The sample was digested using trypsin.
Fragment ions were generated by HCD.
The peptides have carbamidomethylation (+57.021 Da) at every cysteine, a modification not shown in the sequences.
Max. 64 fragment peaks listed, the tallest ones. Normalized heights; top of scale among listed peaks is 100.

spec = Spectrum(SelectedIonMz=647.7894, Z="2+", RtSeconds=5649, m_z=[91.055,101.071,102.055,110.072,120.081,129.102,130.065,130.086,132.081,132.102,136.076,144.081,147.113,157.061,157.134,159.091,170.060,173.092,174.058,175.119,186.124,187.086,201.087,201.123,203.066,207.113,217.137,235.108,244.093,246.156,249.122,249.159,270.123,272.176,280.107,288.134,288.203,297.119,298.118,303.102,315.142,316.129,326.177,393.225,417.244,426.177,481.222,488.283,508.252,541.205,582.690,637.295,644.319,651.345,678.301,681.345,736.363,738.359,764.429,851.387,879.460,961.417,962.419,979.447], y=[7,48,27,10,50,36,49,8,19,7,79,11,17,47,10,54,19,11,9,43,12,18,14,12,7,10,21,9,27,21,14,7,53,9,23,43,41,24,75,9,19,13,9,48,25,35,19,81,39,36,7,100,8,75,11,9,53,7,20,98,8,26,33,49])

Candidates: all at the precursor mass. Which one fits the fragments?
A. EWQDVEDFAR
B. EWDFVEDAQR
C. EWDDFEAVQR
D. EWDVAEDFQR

Best fit: A

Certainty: 0.99
Annotated peaks:
ion	m/z
y1	175.119
y2	246.156
y3	393.225
y4	508.252
y5	637.295
y6	736.363
y7	851.387
y8	979.447
b2	316.129
y8-NH3	962.419
y8-H2O++	481.222
b2-H2O	298.118
b3-H2O	426.177
b4-H2O	541.205
a1	102.055
a2	288.134
internal-QD	244.093
imm(Q)	101.071
imm(F)	120.081
imm(W)	159.091